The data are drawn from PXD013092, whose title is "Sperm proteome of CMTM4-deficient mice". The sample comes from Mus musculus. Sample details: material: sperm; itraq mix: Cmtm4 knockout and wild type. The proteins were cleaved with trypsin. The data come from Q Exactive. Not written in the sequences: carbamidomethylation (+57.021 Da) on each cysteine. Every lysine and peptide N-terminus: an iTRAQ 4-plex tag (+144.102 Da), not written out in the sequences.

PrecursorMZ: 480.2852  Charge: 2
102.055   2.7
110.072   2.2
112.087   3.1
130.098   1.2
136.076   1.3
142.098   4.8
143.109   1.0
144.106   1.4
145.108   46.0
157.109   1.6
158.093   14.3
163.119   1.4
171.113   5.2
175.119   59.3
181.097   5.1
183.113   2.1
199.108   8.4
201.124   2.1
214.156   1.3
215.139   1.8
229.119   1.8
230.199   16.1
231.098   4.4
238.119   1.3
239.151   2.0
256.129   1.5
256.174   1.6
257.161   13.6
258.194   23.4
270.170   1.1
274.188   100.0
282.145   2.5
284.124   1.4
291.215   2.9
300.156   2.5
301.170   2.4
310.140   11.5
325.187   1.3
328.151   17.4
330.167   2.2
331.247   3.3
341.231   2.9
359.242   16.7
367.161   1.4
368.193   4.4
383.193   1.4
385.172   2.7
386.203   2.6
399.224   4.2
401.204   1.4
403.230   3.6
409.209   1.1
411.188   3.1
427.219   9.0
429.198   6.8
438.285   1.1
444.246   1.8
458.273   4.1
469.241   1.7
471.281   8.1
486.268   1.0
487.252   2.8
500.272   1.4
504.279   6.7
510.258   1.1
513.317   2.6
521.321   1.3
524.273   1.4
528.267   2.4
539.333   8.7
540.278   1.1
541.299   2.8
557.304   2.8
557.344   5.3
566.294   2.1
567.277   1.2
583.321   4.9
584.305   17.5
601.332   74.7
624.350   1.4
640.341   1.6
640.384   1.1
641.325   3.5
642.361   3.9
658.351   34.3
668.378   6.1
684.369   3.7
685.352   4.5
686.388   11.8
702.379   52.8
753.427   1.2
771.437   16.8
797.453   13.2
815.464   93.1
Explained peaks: 175.119 [y(1)]; 274.188 [y(2)]; 403.230 [y(3)]; 504.279 [y(4)]; 601.332 [y(5)]; 301.170 [y(5)^2]; 702.379 [y(6)]; 258.194 [b(1)]; 359.242 [b(2)]; 557.344 [b(4)]; 686.388 [b(5)]; 157.109 [y(1)-H2O]; 158.093 [y(1)-NH3]; 257.161 [y(2)-NH3]; 386.203 [y(3)-NH3]; 486.268 [y(4)-H2O]; 487.252 [y(4)-NH3]; 583.321 [y(5)-H2O]; 584.305 [y(5)-NH3]; 684.369 [y(6)-H2O]; 685.352 [y(6)-NH3]; 341.231 [b(2)-H2O]; 438.285 [b(3)-H2O]; 539.333 [b(4)-H2O]; 668.378 [b(5)-H2O]; 230.199 [a(1)]; 331.247 [a(2)]; 471.281 [parent-H2O^2]; 171.113 [internal-TP-CO]; 181.097 [internal-TP-H2O]; 199.108 [internal-TP]; 201.124 [internal-EV-CO]; 229.119 [internal-EV]; 231.098 [internal-TE]; 282.145 [internal-TPT-H2O]; 300.156 [internal-TPT]; 310.140 [internal-PTE-H2O]; 328.151 [internal-PTE]; 330.167 [internal-TEV]; 427.219 [internal-PTEV]; 429.198 [internal-TPTE]; 102.055 [imm. E]; 112.087 [imm. R-NH3]; 145.108 [tag ion]
Ranked matches: {"LTPTEVR": "99%"}
Elemental formula: C39[13C]3H74N11[15N]O13; Calculated monoisotopic mass: 958.5569 Da; Bonds covered: 6 of 6; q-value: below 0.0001; Protein: Proteasome subunit alpha type-2 (Psma2, P49722); Location: 221-227; Protein's organism: Mus musculus; Neutral mass: 958.556 Da